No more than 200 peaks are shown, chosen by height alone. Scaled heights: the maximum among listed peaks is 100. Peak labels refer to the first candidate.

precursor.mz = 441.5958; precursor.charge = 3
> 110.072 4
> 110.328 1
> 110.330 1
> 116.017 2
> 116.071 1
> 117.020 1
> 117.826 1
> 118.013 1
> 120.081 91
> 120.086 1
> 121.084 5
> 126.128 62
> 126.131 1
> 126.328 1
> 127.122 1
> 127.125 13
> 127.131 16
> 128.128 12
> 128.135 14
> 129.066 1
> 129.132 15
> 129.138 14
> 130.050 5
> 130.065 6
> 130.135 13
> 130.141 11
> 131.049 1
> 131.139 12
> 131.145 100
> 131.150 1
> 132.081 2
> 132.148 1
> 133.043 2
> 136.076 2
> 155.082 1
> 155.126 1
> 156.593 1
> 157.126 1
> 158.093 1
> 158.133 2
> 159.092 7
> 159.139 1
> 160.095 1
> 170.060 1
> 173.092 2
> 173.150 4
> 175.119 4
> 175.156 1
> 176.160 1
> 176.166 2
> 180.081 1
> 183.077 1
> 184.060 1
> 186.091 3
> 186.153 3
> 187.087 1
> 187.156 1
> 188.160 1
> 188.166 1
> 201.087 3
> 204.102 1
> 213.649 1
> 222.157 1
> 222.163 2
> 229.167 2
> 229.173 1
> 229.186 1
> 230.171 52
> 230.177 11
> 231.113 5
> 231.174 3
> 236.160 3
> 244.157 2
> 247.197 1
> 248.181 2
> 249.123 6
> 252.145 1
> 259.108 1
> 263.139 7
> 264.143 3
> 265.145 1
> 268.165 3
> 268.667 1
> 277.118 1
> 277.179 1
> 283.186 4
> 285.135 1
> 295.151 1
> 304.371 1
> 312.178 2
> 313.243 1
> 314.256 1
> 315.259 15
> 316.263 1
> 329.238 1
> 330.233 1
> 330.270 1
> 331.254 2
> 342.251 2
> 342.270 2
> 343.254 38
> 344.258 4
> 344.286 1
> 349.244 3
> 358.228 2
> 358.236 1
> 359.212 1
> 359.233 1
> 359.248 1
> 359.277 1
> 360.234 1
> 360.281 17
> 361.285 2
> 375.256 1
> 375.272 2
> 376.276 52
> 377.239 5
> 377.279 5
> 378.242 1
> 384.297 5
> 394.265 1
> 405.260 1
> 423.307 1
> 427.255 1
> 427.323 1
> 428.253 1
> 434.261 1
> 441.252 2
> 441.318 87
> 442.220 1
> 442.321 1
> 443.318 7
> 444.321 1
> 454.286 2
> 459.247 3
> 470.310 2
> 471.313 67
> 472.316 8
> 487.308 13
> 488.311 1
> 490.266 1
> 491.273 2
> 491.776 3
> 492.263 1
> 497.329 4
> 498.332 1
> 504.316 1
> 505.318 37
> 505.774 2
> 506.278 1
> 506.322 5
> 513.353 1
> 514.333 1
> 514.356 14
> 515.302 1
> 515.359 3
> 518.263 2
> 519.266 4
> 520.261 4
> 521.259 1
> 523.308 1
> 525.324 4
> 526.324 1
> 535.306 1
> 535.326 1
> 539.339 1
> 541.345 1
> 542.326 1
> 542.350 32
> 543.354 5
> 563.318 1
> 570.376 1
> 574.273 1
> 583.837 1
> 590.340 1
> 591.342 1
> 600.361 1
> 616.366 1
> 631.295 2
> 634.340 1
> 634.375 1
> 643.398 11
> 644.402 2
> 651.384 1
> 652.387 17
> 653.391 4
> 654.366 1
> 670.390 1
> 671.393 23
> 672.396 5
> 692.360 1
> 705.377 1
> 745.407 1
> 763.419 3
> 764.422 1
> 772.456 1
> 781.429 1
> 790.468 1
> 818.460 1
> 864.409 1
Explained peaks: 376.276: y1, 505.318: y2, 652.387: y3, 781.429: y4, 343.254: b1, 471.313: b2, 542.350: b3, 671.393: b4, 818.460: b5, 359.248: y1-NH3, 487.308: y2-H2O, 244.157: y2-H2O++, 634.375: y3-H2O, 763.419: y4-H2O, 454.286: b2-NH3, 525.324: b3-NH3, 654.366: b4-NH3, 315.259: a1, 443.318: a2, 514.356: a3, 643.398: a4, 790.468: a5, 173.092: int(AE-CO), 183.077: int(AE-H2O), 201.087: int(AE), 249.123: int(EF-CO), 259.108: int(EF-H2O), 277.118: int(EF), 120.081: imm F, 230.171: tag ion, 126.128: reporter ion, 126.131: reporter ion, 127.122: reporter ion, 127.125: reporter ion, 127.131: reporter ion, 128.128: reporter ion, 128.135: reporter ion, 129.132: reporter ion, 129.138: reporter ion, 130.135: reporter ion, 130.141: reporter ion, 131.139: reporter ion, 131.145: reporter ion, 131.150: reporter ion, 121.084: imm F M+1, 132.148: reporter ion M+1, 231.174: tag ion M+1, 316.263: a1 M+1, 344.258: b1 M+1, 377.279: y1 M+1, 444.321: a2 M+1, 472.316: b2 M+1, 488.311: y2-H2O M+1, 506.322: y2 M+1, 515.359: a3 M+1, 526.324: b3-NH3 M+1, 543.354: b3 M+1, 644.402: a4 M+1, 653.391: y3 M+1, 672.396: b4 M+1, 764.422: y4-H2O M+1
Best candidate: (+229.16)-IQAEFEK(+229.16)
ID confidence: firm
Modified residues: a TMT 6/10/11-plex tag on the N-terminus and a TMT 6/10/11-plex tag on K7 | Elemental formula: C55[13C]8H101N11[15N]2O17 | Monoisotopic mass: 1321.7647 Da | Mass error: +0.6 ppm | Cleavages seen: 6 of 6 | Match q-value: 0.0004 | Organism: Homo sapiens | Order not fixed by the main ion series: none
Likely co-fragmented peptide: (+229.16)-FWEGDFHR [z=3] - 175.119: y1, 312.178: y2, 459.247: y3, 563.318: b2, 574.273: y4, 631.295: y5, 692.360: b3, 864.409: b5

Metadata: The sample under study is from Homo sapiens. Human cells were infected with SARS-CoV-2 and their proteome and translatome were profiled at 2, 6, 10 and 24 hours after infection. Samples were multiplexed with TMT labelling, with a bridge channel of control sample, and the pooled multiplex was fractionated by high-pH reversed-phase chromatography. The sample: run type: fraction series; material: cells; fraction: 4. Cleaved with trypsin. The instrument in this experiment was Q Exactive HF; ions were fragmented by HCD.